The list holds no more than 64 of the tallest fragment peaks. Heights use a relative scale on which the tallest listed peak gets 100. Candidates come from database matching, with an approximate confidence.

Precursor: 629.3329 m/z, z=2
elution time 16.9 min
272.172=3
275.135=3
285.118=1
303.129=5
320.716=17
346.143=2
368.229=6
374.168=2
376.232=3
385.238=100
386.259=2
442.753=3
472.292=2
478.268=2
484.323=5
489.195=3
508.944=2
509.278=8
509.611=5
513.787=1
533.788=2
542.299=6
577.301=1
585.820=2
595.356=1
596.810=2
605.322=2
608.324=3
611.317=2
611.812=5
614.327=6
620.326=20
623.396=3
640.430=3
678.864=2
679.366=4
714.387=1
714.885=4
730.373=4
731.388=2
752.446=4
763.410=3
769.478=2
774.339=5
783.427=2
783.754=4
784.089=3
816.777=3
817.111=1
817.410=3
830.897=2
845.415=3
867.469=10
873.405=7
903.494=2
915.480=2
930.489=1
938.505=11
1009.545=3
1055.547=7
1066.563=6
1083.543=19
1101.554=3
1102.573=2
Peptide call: SSGAADERVPLR (confident)
Mods: none
Molecular formula: C51H88N18O19
Monoisotopic mass: 1256.6473 Da
Share of listed intensity explained: 70%
Bonds covered: 10 of 11
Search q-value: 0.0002
Interpreted peaks:
| m/z | ion |
|---|---|
| 275.135 | a4+ |
| 285.118 | b4-H2O+ |
| 303.129 | b4+ |
| 368.229 | y3-NH3+ |
| 374.168 | b5+ |
| 376.232 | y6-H2O++ |
| 385.238 | y6++ |
| 442.753 | y7++ |
| 478.268 | y8++ |
| 484.323 | y4+ |
| 489.195 | b6+ |
| 513.787 | y9++ |
| 533.788 | y10-NH3++ |
| 542.299 | y10++ |
| 577.301 | y11-NH3++ |
| 585.820 | y11++ |
| 620.326 | p-H2O++ |
| 623.396 | y5-NH3+ |
| 640.430 | y5+ |
| 752.446 | y6-NH3+ |
| 769.478 | y6+ |
| 774.339 | b8+ |
| 845.415 | a9+ |
| 867.469 | y7-NH3+ |
| 873.405 | b9+ |
| 938.505 | y8-NH3+ |
| 1009.545 | y9-NH3+ |
| 1055.547 | a11+ |
| 1066.563 | y10-NH3+ |
| 1083.543 | b11+ |

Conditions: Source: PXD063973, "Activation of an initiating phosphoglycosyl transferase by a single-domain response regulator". The sample was obtained from Myxococcus xanthus DK 1622. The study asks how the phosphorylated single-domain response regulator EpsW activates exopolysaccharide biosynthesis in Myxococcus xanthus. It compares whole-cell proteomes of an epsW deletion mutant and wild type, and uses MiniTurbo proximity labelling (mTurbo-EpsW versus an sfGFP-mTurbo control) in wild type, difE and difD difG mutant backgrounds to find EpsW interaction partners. Sample details: strain: DK1622 background; material: cells. Digestion enzyme: trypsin. Instrument = Orbitrap Exploris 480; fragmentation = HCD.